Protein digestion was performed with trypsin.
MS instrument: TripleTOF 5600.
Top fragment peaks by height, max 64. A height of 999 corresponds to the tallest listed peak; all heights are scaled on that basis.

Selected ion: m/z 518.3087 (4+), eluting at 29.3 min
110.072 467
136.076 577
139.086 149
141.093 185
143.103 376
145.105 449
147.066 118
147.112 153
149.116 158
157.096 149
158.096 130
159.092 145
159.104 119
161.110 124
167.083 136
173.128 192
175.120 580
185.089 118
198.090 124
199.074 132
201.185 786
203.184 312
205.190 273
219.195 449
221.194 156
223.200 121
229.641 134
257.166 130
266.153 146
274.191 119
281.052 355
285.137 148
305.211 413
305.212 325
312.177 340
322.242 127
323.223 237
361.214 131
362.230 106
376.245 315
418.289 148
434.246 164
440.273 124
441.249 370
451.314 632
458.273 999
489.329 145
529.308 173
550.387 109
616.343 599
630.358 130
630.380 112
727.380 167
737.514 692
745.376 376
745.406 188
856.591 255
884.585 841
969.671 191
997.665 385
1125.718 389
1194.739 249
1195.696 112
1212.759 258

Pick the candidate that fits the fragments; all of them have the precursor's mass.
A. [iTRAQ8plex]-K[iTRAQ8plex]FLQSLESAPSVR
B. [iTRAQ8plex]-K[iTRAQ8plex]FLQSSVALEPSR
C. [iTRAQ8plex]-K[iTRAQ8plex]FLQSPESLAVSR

A, i.e. [iTRAQ8plex]-K[iTRAQ8plex]FLQSLESAPSVR. Matched b and y fragment ions: 13 for A, 6 for B and 7 for C.

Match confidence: 99%
Peak assignments: y4 (458.273); b2 (884.585); b1 (737.514); y6 (616.343); y1 (175.120); b4 (1125.718); b3 (997.665); y7 (745.376); y4-NH3 (441.249); tag ion (305.212); b5 (1212.759); a2 (856.591); b5-H2O (1194.739); a3 (969.671); y5 (529.308); y7-H2O (727.380); y4 2+ (229.641); y3 (361.214); y2-NH3 (257.166); y2 (274.191)